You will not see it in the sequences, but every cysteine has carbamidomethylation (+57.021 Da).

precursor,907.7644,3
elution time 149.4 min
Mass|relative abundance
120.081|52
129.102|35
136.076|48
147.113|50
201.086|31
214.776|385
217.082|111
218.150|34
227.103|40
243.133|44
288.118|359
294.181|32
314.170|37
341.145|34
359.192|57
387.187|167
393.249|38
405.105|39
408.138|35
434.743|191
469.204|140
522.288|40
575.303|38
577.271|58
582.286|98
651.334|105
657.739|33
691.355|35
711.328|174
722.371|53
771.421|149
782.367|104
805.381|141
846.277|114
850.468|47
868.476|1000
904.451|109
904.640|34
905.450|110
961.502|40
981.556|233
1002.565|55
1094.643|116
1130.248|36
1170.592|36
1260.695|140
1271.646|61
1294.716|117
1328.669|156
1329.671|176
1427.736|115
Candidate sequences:
1. YDECFMPENQLEAILPPVVEEAK: good
PTMs: only the fixed ones
Theoretical neutral mass: 2720.2714 Da
Mass error: +0.0 ppm
Backbone bonds with an ion: 10 of 22
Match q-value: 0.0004
Neutral mass: 2720.271 Da
Stretches of unproven order: Y1-E3, C4-M6, P7-L11, E12-A13, P17-V18, V19-E21
Ion assignments: 868.48 y8, 981.56 y9, 434.74 y8++, 711.33 internal PENQLE, 771.42 y7, 469.20 internal PENQ, 1294.72 y12, 1094.64 y10, 846.28 b6, 651.33 internal PPVVEE, 582.29 internal PENQL, 120.08 Imm-F, 147.11 y1, 136.08 Imm-Y, 850.47 y8-H2O, 522.29 internal PPVVE, 405.11 internal DEC, 575.30 y5, 393.25 internal PPVV, 314.17 internal LEA, 408.14 b3, 129.10 y1-H2O, 341.15 internal PEN, 218.15 y2, 294.18 internal PPV

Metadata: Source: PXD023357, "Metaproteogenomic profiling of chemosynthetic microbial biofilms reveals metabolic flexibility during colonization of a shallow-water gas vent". Recorded for this sample: organism: microbial mat metagenome (Epsilon- and Gammaproteobacteria); material: filamentous microbial biofilm; setting: shallow-water marine gas vent, about 3 m depth; extract: total protein, Laemmli buffer and urea, in-gel trypsin digest; method: label-free nanoLC-MS/MS, C18, Q Exactive HF, data-dependent acquisition. The digesting enzyme was trypsin.